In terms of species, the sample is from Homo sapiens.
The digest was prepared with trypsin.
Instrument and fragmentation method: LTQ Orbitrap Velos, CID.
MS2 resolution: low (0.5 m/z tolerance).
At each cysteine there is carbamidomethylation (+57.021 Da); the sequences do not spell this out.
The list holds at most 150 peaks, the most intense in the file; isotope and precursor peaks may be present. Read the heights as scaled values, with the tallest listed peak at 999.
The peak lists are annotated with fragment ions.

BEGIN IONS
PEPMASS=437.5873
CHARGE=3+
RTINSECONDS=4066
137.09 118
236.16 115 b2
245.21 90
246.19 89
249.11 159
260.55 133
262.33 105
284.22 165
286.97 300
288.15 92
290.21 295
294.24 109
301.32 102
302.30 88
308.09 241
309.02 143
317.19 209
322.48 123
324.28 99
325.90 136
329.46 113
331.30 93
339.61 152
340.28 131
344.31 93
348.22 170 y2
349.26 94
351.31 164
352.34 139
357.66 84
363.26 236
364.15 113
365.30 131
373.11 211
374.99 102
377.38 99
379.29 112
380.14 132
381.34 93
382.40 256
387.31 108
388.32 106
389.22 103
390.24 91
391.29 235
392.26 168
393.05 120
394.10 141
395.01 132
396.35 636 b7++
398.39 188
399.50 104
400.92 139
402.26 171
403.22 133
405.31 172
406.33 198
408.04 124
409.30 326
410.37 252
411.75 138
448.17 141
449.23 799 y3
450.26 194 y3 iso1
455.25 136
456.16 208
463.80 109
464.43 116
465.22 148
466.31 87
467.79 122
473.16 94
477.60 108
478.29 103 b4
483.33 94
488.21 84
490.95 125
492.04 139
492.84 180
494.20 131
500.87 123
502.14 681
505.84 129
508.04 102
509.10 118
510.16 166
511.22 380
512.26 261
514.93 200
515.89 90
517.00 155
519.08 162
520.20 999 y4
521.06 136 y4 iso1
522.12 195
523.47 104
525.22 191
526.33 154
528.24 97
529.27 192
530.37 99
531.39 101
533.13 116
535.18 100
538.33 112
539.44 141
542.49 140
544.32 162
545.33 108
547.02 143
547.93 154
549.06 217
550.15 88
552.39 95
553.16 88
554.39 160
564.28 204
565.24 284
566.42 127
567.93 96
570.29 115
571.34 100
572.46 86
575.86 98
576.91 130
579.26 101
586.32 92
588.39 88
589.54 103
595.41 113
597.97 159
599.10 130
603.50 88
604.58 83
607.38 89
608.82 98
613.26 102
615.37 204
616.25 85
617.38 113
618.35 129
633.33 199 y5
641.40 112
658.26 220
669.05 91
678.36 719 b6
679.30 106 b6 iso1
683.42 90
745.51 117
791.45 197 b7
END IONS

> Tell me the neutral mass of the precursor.
Applying (m/z − 1.00728) × 3 yields 1309.740 Da.

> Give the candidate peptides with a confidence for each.
  VK[Label:13C(6)15N(2)]LEAEIATYR[Label:13C(6)15N(4)] | 99%